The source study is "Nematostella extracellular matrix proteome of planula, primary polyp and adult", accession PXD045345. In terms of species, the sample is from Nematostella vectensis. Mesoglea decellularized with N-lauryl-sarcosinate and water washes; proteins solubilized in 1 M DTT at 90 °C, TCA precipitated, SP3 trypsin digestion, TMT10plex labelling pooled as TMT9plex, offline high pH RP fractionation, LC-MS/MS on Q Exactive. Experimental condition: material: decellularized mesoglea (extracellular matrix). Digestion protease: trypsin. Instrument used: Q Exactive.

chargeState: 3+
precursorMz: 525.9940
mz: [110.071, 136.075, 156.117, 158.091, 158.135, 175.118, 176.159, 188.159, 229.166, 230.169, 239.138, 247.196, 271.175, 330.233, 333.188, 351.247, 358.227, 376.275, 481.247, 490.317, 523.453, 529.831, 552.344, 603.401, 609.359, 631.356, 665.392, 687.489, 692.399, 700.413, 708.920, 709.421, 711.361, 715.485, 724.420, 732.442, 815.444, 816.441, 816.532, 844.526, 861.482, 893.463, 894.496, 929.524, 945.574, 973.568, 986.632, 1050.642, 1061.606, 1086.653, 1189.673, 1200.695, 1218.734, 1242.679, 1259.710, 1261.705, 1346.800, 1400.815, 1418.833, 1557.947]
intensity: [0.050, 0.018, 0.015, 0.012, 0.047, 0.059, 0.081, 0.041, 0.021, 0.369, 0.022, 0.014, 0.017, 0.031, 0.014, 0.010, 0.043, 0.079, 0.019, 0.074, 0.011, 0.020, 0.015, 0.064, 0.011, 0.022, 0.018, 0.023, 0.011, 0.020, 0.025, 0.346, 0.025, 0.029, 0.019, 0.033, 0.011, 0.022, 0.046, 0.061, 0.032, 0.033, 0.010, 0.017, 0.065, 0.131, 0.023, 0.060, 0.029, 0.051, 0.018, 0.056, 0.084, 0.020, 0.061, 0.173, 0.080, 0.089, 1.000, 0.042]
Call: [TMT6plex]-QK[TMT6plex]EEINK[TMT6plex] (medium, 70%); [TMT6plex]-QK[TMT6plex]EELNK[TMT6plex] (very low, 30%)
Measured neutral mass: 1574.960 Da
What each peak is for the first candidate: {"cleaved tag": 230.17, "b4": 973.57, "y6": 1218.73, "y1": 376.28, "y2": 490.32, "a4": 945.57, "y3": 603.40, "b3": 844.53, "b6": 1200.70, "b5": 1086.65, "a3": 816.53, "b1": 358.23, "y4": 732.44, "y5": 861.48, "a1": 330.23, "b2": 715.49, "a2": 687.49}